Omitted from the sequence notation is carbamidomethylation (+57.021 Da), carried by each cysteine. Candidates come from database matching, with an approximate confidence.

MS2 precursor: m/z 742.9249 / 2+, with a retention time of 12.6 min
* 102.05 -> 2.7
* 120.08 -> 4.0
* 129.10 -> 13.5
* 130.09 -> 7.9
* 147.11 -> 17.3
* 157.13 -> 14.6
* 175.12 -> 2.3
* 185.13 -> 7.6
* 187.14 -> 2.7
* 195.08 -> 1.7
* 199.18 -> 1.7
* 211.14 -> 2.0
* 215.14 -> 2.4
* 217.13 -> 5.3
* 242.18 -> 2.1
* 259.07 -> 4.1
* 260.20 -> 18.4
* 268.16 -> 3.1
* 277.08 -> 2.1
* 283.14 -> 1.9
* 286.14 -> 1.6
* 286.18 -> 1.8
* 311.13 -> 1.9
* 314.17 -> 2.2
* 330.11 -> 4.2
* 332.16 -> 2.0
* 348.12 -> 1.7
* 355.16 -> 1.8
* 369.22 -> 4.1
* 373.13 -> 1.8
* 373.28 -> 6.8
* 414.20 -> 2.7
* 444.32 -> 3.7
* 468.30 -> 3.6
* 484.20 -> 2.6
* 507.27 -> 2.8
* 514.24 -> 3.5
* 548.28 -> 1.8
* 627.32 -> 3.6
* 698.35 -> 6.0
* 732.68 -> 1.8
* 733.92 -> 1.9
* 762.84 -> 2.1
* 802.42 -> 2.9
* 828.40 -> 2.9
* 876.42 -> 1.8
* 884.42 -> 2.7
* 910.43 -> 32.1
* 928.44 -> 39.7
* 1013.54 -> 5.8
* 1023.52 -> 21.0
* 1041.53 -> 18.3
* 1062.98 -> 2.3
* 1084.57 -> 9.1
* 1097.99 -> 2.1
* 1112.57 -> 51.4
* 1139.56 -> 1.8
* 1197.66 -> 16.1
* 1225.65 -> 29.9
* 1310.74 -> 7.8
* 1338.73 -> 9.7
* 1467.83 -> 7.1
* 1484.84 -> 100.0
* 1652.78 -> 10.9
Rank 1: NRNELAETLALLK
Confidence: 98%
Mods: none; Error: -0.4 ppm; Bonds covered: 9 of 12
Fragment matches: imm. E at 102.05, y1-H2O at 129.10, y1-NH3 at 130.09, y1 at 147.11, internal-LA-CO at 157.13, internal-LA at 185.13, internal-TL-CO at 187.14, internal-TL at 215.14, y2-H2O at 242.18, y2 at 260.20, internal-TLA-H2O at 268.16, internal-TLA at 286.18, internal-ELA at 314.17, y3 at 373.28, b7^2 at 414.20, y4 at 444.32, b4 at 514.24, b5 at 627.32, b6 at 698.35, parent-H2O^2 at 733.92, b8-H2O at 910.43, b8 at 928.44, a9 at 1013.54, b9-H2O at 1023.52, b9 at 1041.53, a10 at 1084.57, b10 at 1112.57, a11 at 1197.66, b11 at 1225.65, a12 at 1310.74, b12 at 1338.73, parent at 1484.84

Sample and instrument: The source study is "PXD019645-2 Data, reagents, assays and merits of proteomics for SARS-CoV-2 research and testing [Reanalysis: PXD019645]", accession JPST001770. Proteolysis was carried out with trypsin. Acquisition was done on Orbitrap Fusion Lumos.